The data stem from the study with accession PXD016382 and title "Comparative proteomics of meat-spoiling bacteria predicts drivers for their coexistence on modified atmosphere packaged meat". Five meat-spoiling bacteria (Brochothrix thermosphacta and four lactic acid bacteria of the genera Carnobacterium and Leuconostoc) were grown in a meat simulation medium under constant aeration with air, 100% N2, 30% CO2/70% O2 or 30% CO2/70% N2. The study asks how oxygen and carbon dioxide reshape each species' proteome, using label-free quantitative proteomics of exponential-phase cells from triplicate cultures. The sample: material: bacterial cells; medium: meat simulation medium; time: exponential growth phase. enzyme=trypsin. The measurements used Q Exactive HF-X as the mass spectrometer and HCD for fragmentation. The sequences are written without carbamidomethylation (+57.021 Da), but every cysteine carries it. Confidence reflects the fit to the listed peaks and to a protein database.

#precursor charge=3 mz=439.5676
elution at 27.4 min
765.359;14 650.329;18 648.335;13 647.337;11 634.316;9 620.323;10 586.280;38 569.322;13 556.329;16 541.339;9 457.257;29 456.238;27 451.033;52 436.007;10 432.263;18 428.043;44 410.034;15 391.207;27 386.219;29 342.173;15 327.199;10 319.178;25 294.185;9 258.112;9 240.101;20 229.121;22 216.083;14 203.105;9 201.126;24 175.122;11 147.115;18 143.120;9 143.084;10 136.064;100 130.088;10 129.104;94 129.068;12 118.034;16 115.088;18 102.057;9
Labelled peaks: [(175.122, "y1 +R"), (319.178, "y3 +GS"), (432.263, "y4 +I"), (634.316, "y6 +SD"), (456.238, "b4"), (569.322, "b5 +L")]
Peptide: RQNGLNSDIGSR
Match confidence: 0.90
PTMs: none
Calculated monoisotopic mass: 1315.6593 Da
Precursor mass error: +16.5 ppm
Matched intensity: 12%
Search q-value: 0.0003